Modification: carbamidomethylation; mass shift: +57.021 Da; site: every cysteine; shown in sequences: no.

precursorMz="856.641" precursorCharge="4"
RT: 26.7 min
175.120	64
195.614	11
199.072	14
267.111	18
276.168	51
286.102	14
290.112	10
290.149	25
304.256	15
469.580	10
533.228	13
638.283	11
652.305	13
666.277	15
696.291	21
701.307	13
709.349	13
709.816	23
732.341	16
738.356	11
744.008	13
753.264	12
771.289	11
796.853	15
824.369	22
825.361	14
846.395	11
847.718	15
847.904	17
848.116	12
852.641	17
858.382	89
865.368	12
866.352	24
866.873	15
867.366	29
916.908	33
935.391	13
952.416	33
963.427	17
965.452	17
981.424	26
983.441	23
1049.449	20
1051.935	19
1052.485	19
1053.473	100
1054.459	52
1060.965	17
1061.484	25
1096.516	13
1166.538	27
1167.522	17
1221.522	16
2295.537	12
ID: ESSESHNIVITEHEVAQDDHLTQQYNEDR
Match confidence: 99%
PTMs: none
Monoisotopic mass: 3422.5247 Da
Explained intensity: 55%
Backbone bonds with an ion: 17 of 28
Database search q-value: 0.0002
Protein's organism: Homo sapiens
Termini: one end was not made by the enzyme
Matched peaks: 175.120 (y1); 199.072 (b2-H2O); 267.111 (EH internal); 286.102 (b3-H2O); 290.149 (y2); 533.228 (y4); 652.305 (y10^2); 696.291 (y5); 701.307 (y11-NH3^2); 709.816 (y11^2); 732.341 (b13^2); 771.289 (b7); 796.853 (b14^2); 824.369 (y6); 846.395 (b15^2); 858.382 (y14-NH3^2); 866.352 (b8-H2O); 866.873 (y14^2); 935.391 (y7-NH3); 952.416 (y7); 983.441 (b9); 1049.449 (y17^2); 1053.473 (y8); 1060.965 (b19^2); 1096.516 (b10); 1166.538 (y9)

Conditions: Species sampled: Homo sapiens. The study compares the proteome of whole ejaculate with the proteomes of seminal plasma and spermatozoa separated from the same ejaculate. The aim is to judge whether ejaculate can serve as a simple specimen for protein markers of male fertility. Semen came from three healthy normozoospermic fertile donors; each fraction was measured by label-free shotgun proteomics with technical replicate injections. The sample: material: seminal plasma; clinical group: healthy normozoospermic fertile. Protease used: trypsin. Acquired on Q Exactive HF.